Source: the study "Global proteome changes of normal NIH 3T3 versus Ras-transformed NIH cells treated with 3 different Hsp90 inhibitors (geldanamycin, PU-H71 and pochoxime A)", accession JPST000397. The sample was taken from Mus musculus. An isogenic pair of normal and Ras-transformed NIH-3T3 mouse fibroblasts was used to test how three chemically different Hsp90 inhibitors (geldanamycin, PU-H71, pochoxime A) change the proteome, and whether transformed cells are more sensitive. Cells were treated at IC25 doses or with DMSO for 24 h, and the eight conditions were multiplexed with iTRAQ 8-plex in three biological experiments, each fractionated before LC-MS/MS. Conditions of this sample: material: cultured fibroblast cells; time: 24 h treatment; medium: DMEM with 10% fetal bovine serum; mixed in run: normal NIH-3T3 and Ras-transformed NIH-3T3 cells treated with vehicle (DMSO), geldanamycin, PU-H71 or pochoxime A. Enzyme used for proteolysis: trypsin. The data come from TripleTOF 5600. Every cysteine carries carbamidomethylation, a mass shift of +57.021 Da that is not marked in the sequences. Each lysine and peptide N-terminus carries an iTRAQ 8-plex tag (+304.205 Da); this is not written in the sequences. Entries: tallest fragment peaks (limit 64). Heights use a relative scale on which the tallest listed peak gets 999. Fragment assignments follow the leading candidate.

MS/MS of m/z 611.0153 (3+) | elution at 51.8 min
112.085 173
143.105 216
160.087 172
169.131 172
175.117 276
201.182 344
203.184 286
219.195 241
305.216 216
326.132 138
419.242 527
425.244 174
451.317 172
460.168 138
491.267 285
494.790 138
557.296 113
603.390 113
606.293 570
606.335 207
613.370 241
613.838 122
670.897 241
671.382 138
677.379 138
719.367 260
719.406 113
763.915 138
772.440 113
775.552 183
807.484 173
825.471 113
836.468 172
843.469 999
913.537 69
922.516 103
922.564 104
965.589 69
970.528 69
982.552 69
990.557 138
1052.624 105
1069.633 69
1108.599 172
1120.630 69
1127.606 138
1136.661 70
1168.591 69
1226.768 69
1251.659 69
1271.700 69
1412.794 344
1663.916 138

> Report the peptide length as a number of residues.
It contains 13 residues.

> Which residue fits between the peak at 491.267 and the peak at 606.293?
The separation is 115.026, consistent with aspartate (D) at residue mass 115.027.

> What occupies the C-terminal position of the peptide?
R = arginine.

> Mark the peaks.
- 175.117: y1
- 419.242: y3
- 843.469: y7
- 613.370: y10 2+
- 670.897: y11 2+
- 491.267: b2
- 606.293: b3
- 494.790: b6 2+
- 1412.794: b10
- 772.440: b11 2+
- 825.471: y7-H2O
- 982.552: y8-NH3
- 719.406: y12-H2O 2+
- 763.915: b11-NH3 2+
- 112.085: imm. R-NH3

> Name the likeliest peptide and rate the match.
ADDLLRPVLDMLR
Est. probability: 0.99
Other candidates: none close

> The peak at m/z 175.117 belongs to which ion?
Peak m/z 175.117 -> y1: the last residue (R), charge 1+.